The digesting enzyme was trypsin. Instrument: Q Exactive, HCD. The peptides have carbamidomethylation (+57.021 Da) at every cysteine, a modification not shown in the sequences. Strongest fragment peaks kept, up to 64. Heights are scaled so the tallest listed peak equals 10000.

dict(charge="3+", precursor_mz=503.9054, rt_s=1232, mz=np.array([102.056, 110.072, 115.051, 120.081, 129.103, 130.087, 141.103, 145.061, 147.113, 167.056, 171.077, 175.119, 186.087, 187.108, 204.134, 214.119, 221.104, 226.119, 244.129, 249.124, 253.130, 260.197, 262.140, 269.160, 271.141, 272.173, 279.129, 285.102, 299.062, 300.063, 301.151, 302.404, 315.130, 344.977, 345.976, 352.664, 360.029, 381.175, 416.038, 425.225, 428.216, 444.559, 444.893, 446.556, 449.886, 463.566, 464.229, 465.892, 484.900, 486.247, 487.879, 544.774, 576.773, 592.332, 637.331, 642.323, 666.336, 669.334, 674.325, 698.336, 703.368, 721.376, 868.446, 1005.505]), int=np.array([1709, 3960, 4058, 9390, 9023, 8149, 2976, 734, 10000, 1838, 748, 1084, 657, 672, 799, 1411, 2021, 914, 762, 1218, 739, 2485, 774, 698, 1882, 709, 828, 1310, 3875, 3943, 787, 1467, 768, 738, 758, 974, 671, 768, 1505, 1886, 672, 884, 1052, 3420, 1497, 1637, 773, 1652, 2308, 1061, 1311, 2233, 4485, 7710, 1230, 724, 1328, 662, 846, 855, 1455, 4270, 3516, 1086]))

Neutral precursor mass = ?
That works out to 1508.694 Da: (m/z − 1.00728) × 3.

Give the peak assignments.
* 147.113 = y1 +K
* 260.197 = y2 +L
* 592.332 = y6
* 721.376 = y7 +E
* 868.446 = y8 +F
* 1005.505 = y9 +H
* 576.773 = y10++ +M(+15.99)
* 129.103 = y1-H2O
* 130.087 = y1-NH3
* 703.368 = y7-H2O
* 544.774 = y10-CH4SO++
* 171.077 = b2-NH3++
* 145.061 = int. SG
* 285.102 = int. M(+15.99)H
* 102.056 = imm(E)
* 110.072 = imm(H)
* 120.081 = imm(F)

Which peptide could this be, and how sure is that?
1. DK(+114.04)M(+15.99)HFESGSTLK, probability 0.99